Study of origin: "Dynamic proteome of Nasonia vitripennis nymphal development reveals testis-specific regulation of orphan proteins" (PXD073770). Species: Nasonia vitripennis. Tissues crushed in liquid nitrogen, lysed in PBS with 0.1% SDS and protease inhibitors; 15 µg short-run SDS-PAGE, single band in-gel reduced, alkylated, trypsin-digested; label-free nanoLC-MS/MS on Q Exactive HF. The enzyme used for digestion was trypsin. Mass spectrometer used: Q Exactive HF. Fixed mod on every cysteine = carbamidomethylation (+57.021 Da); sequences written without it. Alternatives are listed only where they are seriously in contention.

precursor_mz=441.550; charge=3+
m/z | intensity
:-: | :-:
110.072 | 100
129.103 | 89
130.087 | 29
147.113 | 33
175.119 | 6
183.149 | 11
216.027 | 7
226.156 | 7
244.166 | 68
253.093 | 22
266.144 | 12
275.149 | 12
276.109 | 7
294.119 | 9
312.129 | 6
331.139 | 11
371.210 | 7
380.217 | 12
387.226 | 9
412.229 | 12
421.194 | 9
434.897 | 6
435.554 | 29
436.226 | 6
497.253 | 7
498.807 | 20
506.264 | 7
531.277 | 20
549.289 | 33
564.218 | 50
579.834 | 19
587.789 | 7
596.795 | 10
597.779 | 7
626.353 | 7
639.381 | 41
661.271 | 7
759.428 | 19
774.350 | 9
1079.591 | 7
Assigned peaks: 147.113 y1 +K; 412.229 y4 +AGH; 549.289 y5 +H; 275.149 y5++; 759.428 y7 +PI; 380.217 y7++; 506.264 y9++ +HD; 312.129 b3 +SSH; 564.218 b5 +HD; 661.271 b6 +P; 331.139 b6++; 774.350 b7 +I; 129.103 y1-H2O; 130.087 y1-NH3; 497.253 y9-H2O++; 294.119 b3-H2O; 253.093 int(HD); 110.072 immonium H
Top candidate: SSHHDPIHAGHK
Confidence: 99%
Mods: none
Formula: C56H83N21O17
Theoretical neutral mass: 1321.6276 Da
Bonds covered: 6 of 11
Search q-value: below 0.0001
Species: Nasonia vitripennis
Measured neutral mass: 1321.628 Da